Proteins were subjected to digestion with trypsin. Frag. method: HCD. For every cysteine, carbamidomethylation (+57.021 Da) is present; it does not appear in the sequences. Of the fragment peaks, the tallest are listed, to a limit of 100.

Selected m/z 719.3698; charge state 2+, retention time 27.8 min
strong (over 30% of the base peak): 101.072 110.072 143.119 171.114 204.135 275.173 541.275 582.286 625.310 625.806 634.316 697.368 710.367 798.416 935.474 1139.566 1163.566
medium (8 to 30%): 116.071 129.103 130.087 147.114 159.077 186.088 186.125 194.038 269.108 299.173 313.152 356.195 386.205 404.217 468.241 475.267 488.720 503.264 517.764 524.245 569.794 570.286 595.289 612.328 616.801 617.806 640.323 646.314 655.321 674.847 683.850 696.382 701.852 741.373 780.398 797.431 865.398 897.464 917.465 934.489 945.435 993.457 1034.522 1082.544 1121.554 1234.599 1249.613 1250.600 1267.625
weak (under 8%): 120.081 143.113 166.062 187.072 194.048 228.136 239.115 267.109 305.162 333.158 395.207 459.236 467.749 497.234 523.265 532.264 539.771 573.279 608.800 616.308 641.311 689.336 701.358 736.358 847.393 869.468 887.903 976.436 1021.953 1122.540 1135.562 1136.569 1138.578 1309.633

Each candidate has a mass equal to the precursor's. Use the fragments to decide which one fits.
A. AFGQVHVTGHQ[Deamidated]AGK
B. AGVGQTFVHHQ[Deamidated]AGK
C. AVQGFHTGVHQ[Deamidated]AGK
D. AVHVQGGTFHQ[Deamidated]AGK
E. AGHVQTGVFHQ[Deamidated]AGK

C (AVQGFHTGVHQ[Deamidated]AGK). How many b and y ions match? 19 for A, 15 for B, 29 for C, 17 for D and 14 for E.

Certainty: very strong
Peak annotations:
* 101.072 = imm Q
* 110.072 = imm H
* 120.081 = imm F
* 129.103 = y1-H2O
* 130.087 = y1-NH3
* 143.119 = a2
* 147.114 = y1
* 159.077 = internal TG
* 171.114 = b2
* 186.088 = internal QG
* 186.125 = y2-H2O
* 204.135 = y2
* 228.136 = internal VQ
* 239.115 = internal HT
* 267.109 = internal HQ[Deamidated]
* 275.173 = y3
* 299.173 = b3
* 333.158 = internal QGF
* 356.195 = b4
* 386.205 = y4-H2O
* 395.207 = internal HTGV
* 404.217 = y4
* 459.236 = y9-H2O++
* 468.241 = y9++
* 475.267 = a5
* 503.264 = b5
* 517.764 = b10++
* 524.245 = y5-NH3
* 541.275 = y5
* 570.286 = y11++
* 573.279 = b11-H2O++
* 582.286 = b11++
* 608.800 = b12-H2O++
* 612.328 = a6
* 617.806 = b12++
* 625.310 = y12-H2O++
* 625.806 = y12-NH3++
* 634.316 = y12++
* 640.323 = b6
* 646.314 = b13++
* 674.847 = y13-H2O++
* 683.850 = y13++
* 697.368 = y7
* 710.367 = p-H2O++
* 741.373 = b7
* 780.398 = y8-H2O
* 798.416 = y8
* 869.468 = a9
* 897.464 = b9
* 917.465 = y9-H2O
* 935.474 = y9
* 1034.522 = b10
* 1082.544 = y10
* 1121.554 = y11-H2O
* 1122.540 = y11-NH3
* 1139.566 = y11
* 1163.566 = b11
* 1234.599 = b12
* 1249.613 = y12-H2O
* 1250.600 = y12-NH3
* 1267.625 = y12